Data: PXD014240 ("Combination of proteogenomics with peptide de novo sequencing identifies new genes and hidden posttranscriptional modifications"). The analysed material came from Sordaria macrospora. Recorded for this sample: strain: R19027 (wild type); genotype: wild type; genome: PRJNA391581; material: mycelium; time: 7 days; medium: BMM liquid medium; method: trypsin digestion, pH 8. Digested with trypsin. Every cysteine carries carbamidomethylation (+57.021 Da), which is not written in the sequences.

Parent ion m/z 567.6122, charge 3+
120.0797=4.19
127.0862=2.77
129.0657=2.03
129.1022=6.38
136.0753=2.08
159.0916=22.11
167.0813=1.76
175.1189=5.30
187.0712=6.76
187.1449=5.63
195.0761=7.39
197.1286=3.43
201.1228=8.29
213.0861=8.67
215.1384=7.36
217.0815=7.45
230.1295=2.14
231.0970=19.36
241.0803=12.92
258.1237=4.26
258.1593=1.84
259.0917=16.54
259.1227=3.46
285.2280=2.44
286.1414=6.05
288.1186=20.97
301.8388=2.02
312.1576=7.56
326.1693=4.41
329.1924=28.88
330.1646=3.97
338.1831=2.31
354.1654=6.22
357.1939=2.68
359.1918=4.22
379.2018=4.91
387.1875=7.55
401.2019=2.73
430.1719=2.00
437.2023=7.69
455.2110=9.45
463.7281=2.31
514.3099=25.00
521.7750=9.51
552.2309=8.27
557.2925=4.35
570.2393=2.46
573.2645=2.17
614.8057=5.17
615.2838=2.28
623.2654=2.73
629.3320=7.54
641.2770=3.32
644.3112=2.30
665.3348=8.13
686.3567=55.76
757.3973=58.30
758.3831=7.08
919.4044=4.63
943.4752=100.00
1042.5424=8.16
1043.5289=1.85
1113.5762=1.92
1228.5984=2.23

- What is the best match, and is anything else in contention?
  {"EELTDAVWAGDGKPGR": "very high, 99%"}

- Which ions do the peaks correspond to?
  y1 = 175.1189, y3 = 329.1924, y5 = 514.3099, y6 = 629.3320, y7 = 686.3567, y8 = 757.3973, y8(2+) = 379.2018, y9 = 943.4752, y10 = 1042.5424, y10(2+) = 521.7750, y11 = 1113.5762, y11(2+) = 557.2925, y12 = 1228.5984, y12(2+) = 614.8057, y13(2+) = 665.3348, b2 = 259.0917, y9-17(2+) = 463.7281, b2-18 = 241.0803, b3-18 = 354.1654, b4-18 = 455.2110, b5-18 = 570.2393, b6-18 = 641.2770, a2 = 231.0970, internal-AG = 129.0657, internal-DA = 187.0712, internal-LT-28 = 187.1449, internal-LT-18 = 197.1286, internal-LT = 215.1384, internal-TD = 217.0815, internal-WA-28 = 230.1295, internal-WA = 258.1237, internal-DAV = 286.1414, internal-TDA = 288.1186, internal-LTD-18 = 312.1576, internal-LTD = 330.1646, internal-AVW = 357.1939, internal-TDAV = 387.1875, internal-LTDA = 401.2019, internal-WAGD = 430.1719, immonium W = 159.0916

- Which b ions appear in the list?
  b2.

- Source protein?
  Cytosolic Fe-S cluster assembly factor NAR1 (SMACR_02924, A0A8S9A0D7), residues 280 to 295.

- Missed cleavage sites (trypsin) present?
  No missed sites.